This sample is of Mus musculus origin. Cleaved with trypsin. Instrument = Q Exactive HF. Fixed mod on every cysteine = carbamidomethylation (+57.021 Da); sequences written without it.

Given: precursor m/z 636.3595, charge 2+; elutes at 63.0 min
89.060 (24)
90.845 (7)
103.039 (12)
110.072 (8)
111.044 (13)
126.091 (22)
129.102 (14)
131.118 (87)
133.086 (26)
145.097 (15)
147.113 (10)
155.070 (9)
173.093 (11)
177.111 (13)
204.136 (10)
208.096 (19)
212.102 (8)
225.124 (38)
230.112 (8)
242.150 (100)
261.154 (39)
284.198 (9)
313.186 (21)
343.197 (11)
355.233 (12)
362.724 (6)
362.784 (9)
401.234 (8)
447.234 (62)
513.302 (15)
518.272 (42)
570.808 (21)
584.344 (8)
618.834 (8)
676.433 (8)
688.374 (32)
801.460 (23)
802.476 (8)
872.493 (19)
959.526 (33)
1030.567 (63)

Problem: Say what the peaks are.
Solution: 147.113 -> y_1 +K, 204.136 -> y_2 +G, 261.154 -> y_3 +G, 447.234 -> y_4 +W, 518.272 -> y_5 +A, 688.374 -> y_6 +K(+42.01), 801.460 -> y_7 +L, 401.234 -> y_7 2+, 872.493 -> y_8 +A, 959.526 -> y_9 +S, 1030.567 -> y_10 +A, 242.150 -> b_2 +LQ, 313.186 -> b_3 +A, 584.344 -> b_6 +SAL, 129.102 -> y_1-H2O, 570.808 -> y_11-H2O 2+, 225.124 -> b_2-NH3, 212.102 -> int ASA-H2O, 230.112 -> int ASA, 284.198 -> int LK(+42.01), 343.197 -> int ASAL, 355.233 -> int ALK(+42.01), 126.091 -> K(ac)-NH3 immonium

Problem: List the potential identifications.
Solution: LQASALK(+42.01)AWGGK
Probability: 0.99

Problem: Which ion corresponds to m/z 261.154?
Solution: Ion: y_3. m/z: 261.154. Corresponds to the last 3 residues (GGK), charge 1+.